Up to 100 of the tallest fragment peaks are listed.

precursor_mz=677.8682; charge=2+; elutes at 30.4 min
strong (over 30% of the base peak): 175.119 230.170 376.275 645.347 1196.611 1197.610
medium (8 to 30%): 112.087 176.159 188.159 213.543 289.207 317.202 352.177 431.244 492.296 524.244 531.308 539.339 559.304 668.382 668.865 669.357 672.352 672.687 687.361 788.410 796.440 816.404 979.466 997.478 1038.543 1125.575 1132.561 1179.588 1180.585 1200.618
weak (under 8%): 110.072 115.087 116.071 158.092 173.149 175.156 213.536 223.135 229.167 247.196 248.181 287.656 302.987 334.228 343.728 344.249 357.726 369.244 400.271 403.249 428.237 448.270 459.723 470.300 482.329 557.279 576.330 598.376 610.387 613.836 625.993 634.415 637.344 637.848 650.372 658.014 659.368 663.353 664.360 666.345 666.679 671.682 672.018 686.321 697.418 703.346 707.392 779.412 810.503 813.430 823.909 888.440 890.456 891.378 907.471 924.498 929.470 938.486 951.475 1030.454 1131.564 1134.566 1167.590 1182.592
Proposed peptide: [+229.1629]-SNQQEYK[+229.1629]
Match confidence: almost certain, 99%
Elemental formula: C53[13C]8H97N13[15N]2O19
Explained intensity: 39%
Bond coverage: 6 of 6
Protein: Myopalladin (MYPN, F7CVQ7)
Location: 896-902
Taxon: Equus caballus
Precursor neutral mass: 1353.722 Da
Ion assignments: 376.28 is y1; 539.34 is y2; 668.38 is y3; 796.44 is y4; 924.50 is y5; 1038.54 is y6; 317.20 is b1; 431.24 is b2; 559.30 is b3; 687.36 is b4; 816.40 is b5; 979.47 is b6; 650.37 is y3-H2O; 779.41 is y4-NH3; 907.47 is y5-NH3; 289.21 is a1; 403.25 is a2; 531.31 is a3; 659.37 is a4; 788.41 is a5; 951.48 is a6; 668.87 is prec-H2O²⁺; 669.36 is prec-NH3²⁺; 230.17 is whole tag

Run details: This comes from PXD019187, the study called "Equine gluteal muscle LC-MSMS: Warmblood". The sample material stems from Equus caballus. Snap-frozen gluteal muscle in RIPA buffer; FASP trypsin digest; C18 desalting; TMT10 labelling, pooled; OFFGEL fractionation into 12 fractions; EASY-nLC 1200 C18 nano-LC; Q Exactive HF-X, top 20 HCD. Protein cleavage by trypsin.